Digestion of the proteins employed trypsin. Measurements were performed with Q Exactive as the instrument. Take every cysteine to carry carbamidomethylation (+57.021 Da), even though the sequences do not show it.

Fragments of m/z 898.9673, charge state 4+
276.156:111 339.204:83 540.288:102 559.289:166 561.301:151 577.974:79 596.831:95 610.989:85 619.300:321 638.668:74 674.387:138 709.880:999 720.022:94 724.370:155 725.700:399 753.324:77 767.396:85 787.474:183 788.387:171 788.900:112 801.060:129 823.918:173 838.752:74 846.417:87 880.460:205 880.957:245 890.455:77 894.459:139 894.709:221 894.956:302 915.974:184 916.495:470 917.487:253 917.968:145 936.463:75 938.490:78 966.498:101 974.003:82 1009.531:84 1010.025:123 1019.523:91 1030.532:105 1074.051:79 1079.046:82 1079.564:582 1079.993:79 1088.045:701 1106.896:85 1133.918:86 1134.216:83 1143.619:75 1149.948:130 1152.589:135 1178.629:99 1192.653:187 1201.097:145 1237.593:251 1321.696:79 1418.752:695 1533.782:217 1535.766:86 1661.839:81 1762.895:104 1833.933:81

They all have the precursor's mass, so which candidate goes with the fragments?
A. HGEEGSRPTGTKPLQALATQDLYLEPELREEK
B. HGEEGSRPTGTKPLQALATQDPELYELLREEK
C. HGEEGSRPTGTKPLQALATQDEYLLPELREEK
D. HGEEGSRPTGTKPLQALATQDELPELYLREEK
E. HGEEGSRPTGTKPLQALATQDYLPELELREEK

B, peptide HGEEGSRPTGTKPLQALATQDPELYELLREEK. How many b and y ions does each candidate match? 28 for A, 37 for B, 28 for C, 31 for D and 29 for E.

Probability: 99%
Assigned peaks:
276.156 y2
339.204 int. PLQ
540.288 y8++
561.301 y4
596.831 y9++
610.989 b18+++
619.300 b12++
674.387 y5
709.880 y11++
724.370 b14++
725.700 b21+++
753.324 b7
767.396 y12++
787.474 y6
788.387 b15++
801.060 b23+++
823.918 b16++
838.752 b24+++
880.460 b17++
880.957 b17++ isotope
894.459 p-H2O++++
894.709 p-NH3++++
894.956 p-NH3++++ isotope
915.974 b18++
916.495 y7
966.498 b19++
974.003 y16++
1009.531 y17++
1010.025 y17++ isotope
1030.532 b20++
1079.046 b21-H2O++
1079.564 y8
1088.045 b21++
1152.589 y31+++
1178.629 y20++
1192.653 y9
1201.097 b23++
1237.593 b12
1321.696 y10
1418.752 y11
1533.782 y12
1661.839 y13
1762.895 y14
1833.933 y15